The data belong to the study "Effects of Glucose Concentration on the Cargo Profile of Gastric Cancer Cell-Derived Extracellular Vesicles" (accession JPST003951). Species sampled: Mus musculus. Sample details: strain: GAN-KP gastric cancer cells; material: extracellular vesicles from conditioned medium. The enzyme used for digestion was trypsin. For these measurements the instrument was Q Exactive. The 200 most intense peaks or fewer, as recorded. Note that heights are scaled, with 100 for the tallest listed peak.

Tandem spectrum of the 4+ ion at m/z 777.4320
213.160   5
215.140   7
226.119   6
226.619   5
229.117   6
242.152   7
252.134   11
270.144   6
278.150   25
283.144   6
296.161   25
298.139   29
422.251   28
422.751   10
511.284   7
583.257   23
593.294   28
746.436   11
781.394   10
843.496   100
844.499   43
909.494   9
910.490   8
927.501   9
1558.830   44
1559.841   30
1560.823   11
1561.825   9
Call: LATFWHYAKVELVPPTPAEIPTAIQSVK
Estimated probability: 0.60
Measured neutral mass: 3105.699 Da
Assignments:
internal LV 213.160
internal VE 229.117
internal IQ 242.152
internal TPA-H2O 252.134
internal TPA 270.144
internal PPT-H2O 278.150
internal PPT 296.161
internal PAE 298.139
y8^2+ 422.251
y8^2+ 13C 422.751
internal PTAIQ 511.284
internal PPTPAE 593.294
y7 746.436
y8 843.496
y8 13C 844.499
b16^2+ 927.501
b13 1558.830
b13 13C 1559.841